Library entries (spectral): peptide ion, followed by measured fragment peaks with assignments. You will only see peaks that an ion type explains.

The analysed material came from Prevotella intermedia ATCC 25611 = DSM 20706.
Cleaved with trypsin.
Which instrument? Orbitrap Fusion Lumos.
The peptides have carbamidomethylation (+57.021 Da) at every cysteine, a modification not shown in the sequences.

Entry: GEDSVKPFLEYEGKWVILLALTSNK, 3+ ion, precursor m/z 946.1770
120.080 (Intensität 286) [immonium F]
129.102 (Intensität 1000) [y(1)-H2O]
130.086 (Intensität 133) [y(1)-NH3]
136.075 (Intensität 444) [immonium Y]
147.113 (Intensität 209) [y(1)]
159.076 (Intensität 109) [a(2)]
159.091 (Intensität 146) [immonium W]
186.124 (Intensität 295) [internal GK]
187.071 (Intensität 283) [b(2)]
213.160 (Intensität 97) [internal VI]
245.130 (Intensität 114) [internal PF]
348.188 (Intensität 151) [y(3)]
371.121 (Intensität 129) [b(4)-H2O]
449.238 (Intensität 226) [y(4)]
562.318 (Intensität 141) [y(5)]
633.357 (Intensität 261) [y(6)]
746.445 (Intensität 211) [y(7)]
779.360 (Intensität 149) [internal PFLEYE]
859.521 (Intensität 214) [y(8)]
883.429 (Intensität 126) [b(15)²⁺]
972.609 (Intensität 156) [y(9)]
973.505 (Intensität 119) [b(9)]
973.610 (Intensität 172) [y(9)+i]
989.506 (Intensität 144) [b(17)²⁺]
1071.678 (Intensität 273) [y(10)]
1102.543 (Intensität 230) [b(10)]
1257.762 (Intensität 206) [y(11)]
1265.624 (Intensität 125) [b(11)]
1376.649 (Intensität 121) [b(12)-H2O]
1394.645 (Intensität 257) [b(12)]
1451.663 (Intensität 140) [b(13)]
Confidence: 0.99